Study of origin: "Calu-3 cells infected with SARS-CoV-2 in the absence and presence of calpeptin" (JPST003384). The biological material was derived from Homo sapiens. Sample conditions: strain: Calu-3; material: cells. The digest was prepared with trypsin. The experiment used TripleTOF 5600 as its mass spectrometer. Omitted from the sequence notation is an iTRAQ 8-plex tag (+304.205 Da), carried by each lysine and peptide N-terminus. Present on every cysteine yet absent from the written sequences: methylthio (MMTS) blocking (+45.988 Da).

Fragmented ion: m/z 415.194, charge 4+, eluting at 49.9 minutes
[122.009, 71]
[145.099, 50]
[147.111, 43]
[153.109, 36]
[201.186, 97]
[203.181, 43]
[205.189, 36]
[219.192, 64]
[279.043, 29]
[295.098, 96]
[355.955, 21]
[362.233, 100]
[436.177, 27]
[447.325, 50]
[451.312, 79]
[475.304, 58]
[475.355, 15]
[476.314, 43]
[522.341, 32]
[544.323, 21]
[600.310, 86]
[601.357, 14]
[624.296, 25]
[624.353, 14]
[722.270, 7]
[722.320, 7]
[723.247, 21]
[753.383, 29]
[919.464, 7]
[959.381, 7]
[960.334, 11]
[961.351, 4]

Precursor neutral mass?
By the relation M = (m/z − 1.00728) × 4, M is 1656.747 Da.

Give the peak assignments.
- y1 +K, 451.312
- y2 +C, 600.310
- b1 +G, 362.233
- b6, 959.381
- a2, 447.325

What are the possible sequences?
GICECGVCK
Reliability: firm

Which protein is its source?
Integrin beta-1 (ITGB1, P05556), residues 611 to 619.

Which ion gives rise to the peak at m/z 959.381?
Peak m/z 959.381 -> b6: the first 6 residues (GICECG), charge 1+.

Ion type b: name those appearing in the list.
b1 and b6.

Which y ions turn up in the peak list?
y1 and y2.